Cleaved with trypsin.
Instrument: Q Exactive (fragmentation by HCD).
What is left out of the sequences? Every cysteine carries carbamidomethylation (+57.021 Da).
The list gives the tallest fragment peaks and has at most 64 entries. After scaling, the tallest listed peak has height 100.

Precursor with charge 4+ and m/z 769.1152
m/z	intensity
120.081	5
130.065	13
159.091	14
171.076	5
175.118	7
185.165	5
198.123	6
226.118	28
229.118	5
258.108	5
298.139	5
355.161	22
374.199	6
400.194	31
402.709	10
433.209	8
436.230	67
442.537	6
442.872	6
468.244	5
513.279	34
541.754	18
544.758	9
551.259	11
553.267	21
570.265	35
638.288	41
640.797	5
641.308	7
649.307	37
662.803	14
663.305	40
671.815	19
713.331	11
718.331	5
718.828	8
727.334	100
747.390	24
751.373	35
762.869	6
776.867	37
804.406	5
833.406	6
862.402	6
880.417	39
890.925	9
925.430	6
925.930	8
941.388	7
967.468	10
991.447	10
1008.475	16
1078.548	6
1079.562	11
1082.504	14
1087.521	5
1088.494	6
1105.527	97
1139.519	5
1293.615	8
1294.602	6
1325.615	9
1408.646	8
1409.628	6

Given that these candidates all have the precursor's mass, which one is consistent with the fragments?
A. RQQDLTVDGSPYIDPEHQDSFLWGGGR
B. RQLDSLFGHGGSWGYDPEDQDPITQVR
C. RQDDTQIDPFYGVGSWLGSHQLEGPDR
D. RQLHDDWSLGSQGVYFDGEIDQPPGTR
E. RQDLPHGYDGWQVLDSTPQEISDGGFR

The answer is RQDLPHGYDGWQVLDSTPQEISDGGFR, option E. Matching the b and y ions to the spectrum gives 1 for A, 2 for B, 3 for C, 1 for D and 28 for E.

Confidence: very high
Annotated peaks: 727.334 = b12++, 1105.527 = y10, 436.230 = y4, 638.288 = y6, 663.305 = b11++, 880.417 = y8, 776.867 = b13++, 751.373 = y7, 570.265 = b10++, 513.279 = b4, 400.194 = b3, 226.118 = internal PQ, 747.390 = b6, 355.161 = internal PQE, 553.267 = y10++, 541.754 = b9++, 1008.475 = y9, 159.091 = immonium W, 1082.504 = b9, 551.259 = y5, 967.468 = b8, 402.709 = b7++, 991.447 = y9-NH3, 890.925 = b15++, 544.758 = y10-NH3++, 1293.615 = y12, 925.930 = b16-NH3++, 1408.646 = y13, 718.828 = b12-NH3++, 175.118 = y1, 198.123 = internal PQ-CO, 442.872 = b11+++ M+1, 862.402 = y8-H2O, 374.199 = b6++, 442.537 = b11+++, 1088.494 = y10-NH3, 925.430 = b16-H2O++, 833.406 = b14++, 258.108 = internal QE, 229.118 = internal DL, 804.406 = b7, 718.331 = b12-H2O++, 468.244 = internal PQEI, 1087.521 = y10-H2O, 120.081 = immonium F, 1139.519 = b10